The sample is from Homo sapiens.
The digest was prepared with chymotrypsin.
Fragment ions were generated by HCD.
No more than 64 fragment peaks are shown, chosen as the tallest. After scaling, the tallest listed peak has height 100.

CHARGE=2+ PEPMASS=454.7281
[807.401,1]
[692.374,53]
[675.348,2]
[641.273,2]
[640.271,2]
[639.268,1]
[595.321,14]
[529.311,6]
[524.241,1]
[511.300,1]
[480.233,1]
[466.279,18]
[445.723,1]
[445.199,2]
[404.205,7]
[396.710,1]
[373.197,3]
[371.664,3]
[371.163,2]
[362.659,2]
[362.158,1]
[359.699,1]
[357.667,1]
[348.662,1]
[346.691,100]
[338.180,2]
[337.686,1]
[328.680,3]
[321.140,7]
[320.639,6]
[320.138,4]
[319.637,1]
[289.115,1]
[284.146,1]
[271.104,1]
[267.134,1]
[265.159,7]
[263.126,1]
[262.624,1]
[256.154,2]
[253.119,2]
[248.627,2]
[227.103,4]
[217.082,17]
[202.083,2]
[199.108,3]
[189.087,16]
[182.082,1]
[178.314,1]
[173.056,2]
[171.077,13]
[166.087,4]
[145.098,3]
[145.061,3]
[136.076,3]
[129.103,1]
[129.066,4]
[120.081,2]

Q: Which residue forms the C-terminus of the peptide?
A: Tyrosine [Y].

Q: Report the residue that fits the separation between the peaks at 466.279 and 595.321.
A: The residue matching the gap of 129.042 is glutamate (E), residue mass 129.043.

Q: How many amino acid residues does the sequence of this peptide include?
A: Its length is 7 residues.

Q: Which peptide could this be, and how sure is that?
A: TDPEKRY [high]

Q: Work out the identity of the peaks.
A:
m/z 182.082: y1
m/z 338.180: y2
m/z 466.279: y3
m/z 595.321: y4
m/z 692.374: y5
m/z 346.691: y5^2
m/z 807.401: y6
m/z 404.205: y6^2
m/z 217.082: b2
m/z 675.348: y5-NH3
m/z 337.686: y5-H2O^2
m/z 189.087: a2
m/z 445.723: precursor-H2O^2
m/z 199.108: internal PE-CO
m/z 227.103: internal PE
m/z 511.300: internal PEKR
m/z 136.076: imm. Y